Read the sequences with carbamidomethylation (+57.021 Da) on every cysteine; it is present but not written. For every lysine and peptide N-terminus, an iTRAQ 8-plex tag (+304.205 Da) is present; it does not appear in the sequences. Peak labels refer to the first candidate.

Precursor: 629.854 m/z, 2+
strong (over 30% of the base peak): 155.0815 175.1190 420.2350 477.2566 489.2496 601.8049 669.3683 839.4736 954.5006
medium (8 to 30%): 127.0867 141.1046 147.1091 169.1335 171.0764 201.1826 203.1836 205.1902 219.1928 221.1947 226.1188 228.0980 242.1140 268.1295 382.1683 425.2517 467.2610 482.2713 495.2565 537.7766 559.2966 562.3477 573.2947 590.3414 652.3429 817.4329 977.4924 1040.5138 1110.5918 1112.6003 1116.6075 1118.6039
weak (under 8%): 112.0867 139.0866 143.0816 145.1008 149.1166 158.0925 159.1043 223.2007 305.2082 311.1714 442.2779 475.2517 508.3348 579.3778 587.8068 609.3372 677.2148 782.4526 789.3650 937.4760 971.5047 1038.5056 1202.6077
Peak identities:
* 175.1190 = y1
* 442.2779 = y4
* 669.3683 = y7
* 782.4526 = y8
* 839.4736 = y9
* 420.2350 = b1
* 477.2566 = b2
* 590.3414 = b3
* 817.4329 = b6
* 971.5047 = b8
* 158.0925 = y1-NH3
* 425.2517 = y4-NH3
* 482.2713 = y5-NH3
* 652.3429 = y7-NH3
* 562.3477 = a3
* 228.0980 = int(P(+15.99)GG)
* 382.1683 = int(P(+15.99)GGPG)
* 495.2565 = int(P(+15.99)GGPGL)
* 112.0867 = imm R-NH3
Candidate: DGLP(+15.99)GGPGLR - likely
Precursor neutral mass: 1257.693 Da

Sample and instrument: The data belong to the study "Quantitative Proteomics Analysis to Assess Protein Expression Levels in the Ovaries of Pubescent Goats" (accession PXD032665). Biological source: Capra hircus. Experimental condition: strain: Anhui white goat; material: ovary; itraq mix: prepubertal and pubertal ovaries. Cleavage enzyme: trypsin. Data acquired on Q Exactive HF.